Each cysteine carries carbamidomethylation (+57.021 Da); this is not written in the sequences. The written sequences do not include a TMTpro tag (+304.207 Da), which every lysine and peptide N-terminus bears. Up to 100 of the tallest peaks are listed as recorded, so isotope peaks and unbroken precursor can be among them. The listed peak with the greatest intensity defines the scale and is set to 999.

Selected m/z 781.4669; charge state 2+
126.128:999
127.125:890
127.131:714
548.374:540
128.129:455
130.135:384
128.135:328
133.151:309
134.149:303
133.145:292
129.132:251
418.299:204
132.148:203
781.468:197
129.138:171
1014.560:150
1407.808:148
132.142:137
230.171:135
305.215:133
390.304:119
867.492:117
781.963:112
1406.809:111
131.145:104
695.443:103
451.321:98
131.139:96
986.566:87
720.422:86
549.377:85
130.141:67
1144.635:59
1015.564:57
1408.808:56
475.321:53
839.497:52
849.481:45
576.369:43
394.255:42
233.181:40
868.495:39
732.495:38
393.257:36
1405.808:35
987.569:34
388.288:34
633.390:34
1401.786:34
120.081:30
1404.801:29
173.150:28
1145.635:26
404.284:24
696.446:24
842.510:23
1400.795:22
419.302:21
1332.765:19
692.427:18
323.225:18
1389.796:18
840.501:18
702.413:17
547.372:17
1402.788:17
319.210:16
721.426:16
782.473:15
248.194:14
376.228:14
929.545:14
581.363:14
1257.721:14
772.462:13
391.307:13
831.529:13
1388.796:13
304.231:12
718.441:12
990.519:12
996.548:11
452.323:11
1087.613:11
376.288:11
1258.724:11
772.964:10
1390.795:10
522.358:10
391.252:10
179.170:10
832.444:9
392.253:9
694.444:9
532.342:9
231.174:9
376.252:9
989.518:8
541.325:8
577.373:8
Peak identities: immonium F (120.081), reporter (126.128), reporter (127.125), reporter (127.131), reporter (128.129), reporter (128.135), reporter (129.132), reporter (129.138), reporter (130.135), reporter (130.141), reporter (131.139), reporter (131.145), reporter (132.142), reporter (132.148), reporter (133.145), reporter (133.151), reporter (134.149), whole tag (305.215), a1 (390.304), a1 13C (391.307), b1 (418.299), b1 13C (419.302), y1 (451.321), y1 13C (452.323), b2 (475.321), y2 (548.374), y2 13C (549.377), b3 (576.369), b3 13C (577.373), b4 (633.390), a5 (692.427), y3 (695.443), y3 13C (696.446), b5-H2O (702.413), b5 (720.422), b5 13C (721.426), precursor-H2O++ (772.462), precursor-H2O++ 13C (772.964), precursor++ (781.468), precursor++ 13C (781.963), a6 (839.497), a6 13C (840.501), y4 (842.510), b6-H2O (849.481), b6 (867.492), b6 13C (868.495), y5 (929.545), y6 (986.566), y6 13C (987.569), b7-H2O (996.548), b7 (1014.560), b7 13C (1015.564), y7 (1087.613), y8 (1144.635), y8 13C (1145.635)
Best match: IGTGSFFPK
Est. probability: 99%
Molecular formula: C62[13C]14H118N12[15N]4O18
Monoisotopic mass: 1560.9161 Da
Precursor mass error: +2.0 ppm
Explained intensity: 88%
Cleavages seen: 8 of 8
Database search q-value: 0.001
Termini: one end was not made by the enzyme

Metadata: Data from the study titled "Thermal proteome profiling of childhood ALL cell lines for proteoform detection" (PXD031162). The sample under study is from Homo sapiens. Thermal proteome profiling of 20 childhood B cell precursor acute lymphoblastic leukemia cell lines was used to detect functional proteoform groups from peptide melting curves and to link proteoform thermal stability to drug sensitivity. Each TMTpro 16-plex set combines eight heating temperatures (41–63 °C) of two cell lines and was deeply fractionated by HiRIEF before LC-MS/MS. Cells heated 3 min at 8 temperatures (41–63 °C), freeze-thaw lysis, soluble fraction digested with Lys-C/trypsin, TMTpro 16-plex labeled (two cell lines per set), HiRIEF fractionation (pI 3-10), nanoLC C18 on Q Exactive HF, DDA top5 HCD. Experimental condition: material: cells; health: childhood B cell precursor acute lymphoblastic leukemia; extract: soluble protein after heat treatment; fraction: 56. Proteins were subjected to digestion with trypsin. Recorded with HCD fragmentation (instrument: Q Exactive HF).